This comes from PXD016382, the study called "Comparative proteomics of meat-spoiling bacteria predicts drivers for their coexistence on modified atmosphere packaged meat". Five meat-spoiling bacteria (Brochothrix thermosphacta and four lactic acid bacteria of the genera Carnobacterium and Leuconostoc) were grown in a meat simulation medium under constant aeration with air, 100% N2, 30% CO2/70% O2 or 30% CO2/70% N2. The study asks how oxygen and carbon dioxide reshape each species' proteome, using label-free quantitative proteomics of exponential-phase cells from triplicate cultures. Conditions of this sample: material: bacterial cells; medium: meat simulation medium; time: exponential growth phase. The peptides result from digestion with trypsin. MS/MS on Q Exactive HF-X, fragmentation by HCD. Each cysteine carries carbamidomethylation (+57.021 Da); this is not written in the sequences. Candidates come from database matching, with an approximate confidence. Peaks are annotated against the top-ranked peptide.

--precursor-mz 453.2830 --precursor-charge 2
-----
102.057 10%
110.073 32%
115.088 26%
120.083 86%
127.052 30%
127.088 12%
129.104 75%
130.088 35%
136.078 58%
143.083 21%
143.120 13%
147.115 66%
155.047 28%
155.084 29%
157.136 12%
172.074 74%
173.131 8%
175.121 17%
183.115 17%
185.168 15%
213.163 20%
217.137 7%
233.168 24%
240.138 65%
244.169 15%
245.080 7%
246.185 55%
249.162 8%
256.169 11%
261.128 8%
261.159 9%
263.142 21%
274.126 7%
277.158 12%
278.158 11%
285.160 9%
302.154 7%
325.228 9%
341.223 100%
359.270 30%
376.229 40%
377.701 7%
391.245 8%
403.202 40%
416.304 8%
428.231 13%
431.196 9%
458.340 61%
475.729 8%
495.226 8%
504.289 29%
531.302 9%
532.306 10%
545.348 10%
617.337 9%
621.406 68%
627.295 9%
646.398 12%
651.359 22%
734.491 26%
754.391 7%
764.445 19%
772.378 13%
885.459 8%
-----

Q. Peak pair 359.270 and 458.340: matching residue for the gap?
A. Taking the difference yields 99.070, in agreement with valine (V), residue mass 99.068.

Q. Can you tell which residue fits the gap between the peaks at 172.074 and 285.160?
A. Gap 113.086: leucine or isoleucine (L/I), residue mass 113.084.

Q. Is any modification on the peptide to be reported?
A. Modifications to report: none.

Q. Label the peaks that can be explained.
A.
- y1, 147.115
- y2, 246.185
- y3, 359.270
- y4, 458.340
- y5, 621.406
- y6, 734.491
- b2, 172.074
- b3, 285.160
- y1-H2O, 129.104
- y1-NH3, 130.088
- b2-NH3, 155.047
- b4-NH3, 431.196
- int IYV, 376.229
- Imm-Y, 136.078

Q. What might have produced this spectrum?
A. GNIYVIVK
Match confidence: 99%
Next best: none in contention
Probably mixed in: AALFYPPK [z=2] - b2 143.083, y2 244.169, b3 256.169, y3 341.223, y4 504.289, y5 651.359, y6 764.445